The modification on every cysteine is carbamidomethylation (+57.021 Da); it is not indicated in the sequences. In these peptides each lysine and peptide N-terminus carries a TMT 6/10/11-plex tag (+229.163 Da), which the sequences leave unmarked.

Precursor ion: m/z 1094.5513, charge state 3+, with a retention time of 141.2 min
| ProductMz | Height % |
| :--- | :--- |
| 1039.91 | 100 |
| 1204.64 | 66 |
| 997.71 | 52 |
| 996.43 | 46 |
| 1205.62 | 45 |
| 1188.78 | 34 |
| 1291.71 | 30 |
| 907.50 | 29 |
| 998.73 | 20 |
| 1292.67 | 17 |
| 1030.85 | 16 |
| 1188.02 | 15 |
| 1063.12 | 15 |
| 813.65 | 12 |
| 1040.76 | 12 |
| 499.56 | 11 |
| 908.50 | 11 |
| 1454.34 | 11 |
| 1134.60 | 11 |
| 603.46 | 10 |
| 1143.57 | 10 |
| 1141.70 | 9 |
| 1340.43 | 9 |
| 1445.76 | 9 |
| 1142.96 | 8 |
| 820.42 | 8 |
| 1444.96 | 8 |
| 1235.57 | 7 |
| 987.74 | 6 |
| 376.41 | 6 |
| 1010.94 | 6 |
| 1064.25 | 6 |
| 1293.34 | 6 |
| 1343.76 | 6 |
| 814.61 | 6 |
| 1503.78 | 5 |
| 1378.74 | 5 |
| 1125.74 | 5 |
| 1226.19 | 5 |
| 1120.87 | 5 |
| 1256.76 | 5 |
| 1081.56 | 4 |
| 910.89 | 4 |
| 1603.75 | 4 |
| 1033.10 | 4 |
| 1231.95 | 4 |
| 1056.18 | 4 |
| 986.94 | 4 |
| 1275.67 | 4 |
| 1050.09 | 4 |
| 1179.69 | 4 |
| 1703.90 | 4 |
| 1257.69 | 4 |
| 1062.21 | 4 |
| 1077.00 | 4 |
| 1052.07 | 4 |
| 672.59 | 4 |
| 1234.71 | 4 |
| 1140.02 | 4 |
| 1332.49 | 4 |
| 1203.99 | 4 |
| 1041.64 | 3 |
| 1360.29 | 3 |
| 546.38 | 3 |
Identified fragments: y1 (376.41) | y3 (546.38) | y4 (603.46) | y6 (813.65) | y8 (997.71) | y8 2+ (499.56) | y10 (1141.70) | y11 (1256.76) | y12 (1343.76) | y12 2+ (672.59) | y18 2+ (996.43) | y19 2+ (1039.91) | y22 2+ (1188.02) | y23 2+ (1231.95) | y25 2+ (1332.49) | b5 (820.42) | b6 (907.50) | b9 (1204.64) | b10 (1291.71) | b13 (1603.75) | b20 2+ (1142.96) | b24 2+ (1340.43) | y19-H2O 2+ (1030.85) | b18-H2O 2+ (1062.21) | b22-H2O 2+ (1226.19) | y6 isotope (814.61) | b6 isotope (908.50) | y8 isotope (998.73) | b9 isotope (1205.62) | y11 isotope (1257.69) | b10 isotope (1292.67)
Rank 1: M[Oxidation]QNNSSPSISPNTSFTSDGSPSPLGGIK
ID confidence: near certain, 99%
Modifications: oxidation on M1
Molecular formula: C133[13C]8H227N35[15N]2O50S
Theoretical neutral mass: 3280.6287 Da
Precursor error: +1.0 ppm
Intensity explained: 72%
Bond coverage: 14 of 27
Protein match: 5'-3' exoribonuclease 2 (XRN2, Q9H0D6)
Species: Homo sapiens
Observed mass: 3280.632 Da

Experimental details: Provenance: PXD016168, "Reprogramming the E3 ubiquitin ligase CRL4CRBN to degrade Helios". This sample is of Homo sapiens origin. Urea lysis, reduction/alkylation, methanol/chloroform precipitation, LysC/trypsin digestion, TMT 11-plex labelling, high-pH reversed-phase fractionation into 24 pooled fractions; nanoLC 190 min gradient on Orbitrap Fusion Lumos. Recorded for this sample: run type: fraction series; strain: Jurkat; material: cells; health: T-cell acute lymphoblastic leukemia cell line; time: 4 hours; tmt channels: vehicle (DMSO) x3, ALV1 1 µM, ALV2 1 µM; fraction: 21. The digesting enzyme was trypsin. The spectra come from Orbitrap Fusion Lumos, and fragmentation was by CID. Expect fragment mass errors of up to 0.5 m/z.